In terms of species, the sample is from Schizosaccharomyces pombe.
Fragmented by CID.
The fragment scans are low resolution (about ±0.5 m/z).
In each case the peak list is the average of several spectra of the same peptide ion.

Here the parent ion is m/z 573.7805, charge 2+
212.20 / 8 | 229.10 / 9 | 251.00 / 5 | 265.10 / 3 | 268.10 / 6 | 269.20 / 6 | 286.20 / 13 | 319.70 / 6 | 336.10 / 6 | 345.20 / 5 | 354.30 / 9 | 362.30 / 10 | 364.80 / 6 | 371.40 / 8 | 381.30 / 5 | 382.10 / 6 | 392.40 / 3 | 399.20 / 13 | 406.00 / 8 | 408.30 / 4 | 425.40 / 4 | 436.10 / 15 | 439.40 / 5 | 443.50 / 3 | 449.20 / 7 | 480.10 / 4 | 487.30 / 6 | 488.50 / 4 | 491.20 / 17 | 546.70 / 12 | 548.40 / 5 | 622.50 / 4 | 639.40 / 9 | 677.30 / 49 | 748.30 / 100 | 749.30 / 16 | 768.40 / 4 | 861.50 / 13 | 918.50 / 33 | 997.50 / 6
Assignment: NNGIAWENTK (0.99)
Modified residues: none
Formula: C49H75N15O17
Calculated monoisotopic mass: 1145.5465 Da
Matched intensity: 69%
Bonds covered: 6 of 9
Protein match: Nucleoporin npp106 (npp106, O14310)
Taxon: Schizosaccharomyces pombe
Labelled peaks:
y(3) 362.30
y(4) 491.20
y(5) 677.30
y(6) 748.30
y(7) 861.50
y(8) 918.50
b(2) 229.10
b(3) 286.20
b(4) 399.20
y(3)-NH3 345.20
b(2)-NH3 212.20
b(3)-H2O 268.10
b(4)-H2O 381.30
b(4)-NH3 382.10
b(6)-NH3 639.40
b(7)-NH3 768.40
y(6) M+1 749.30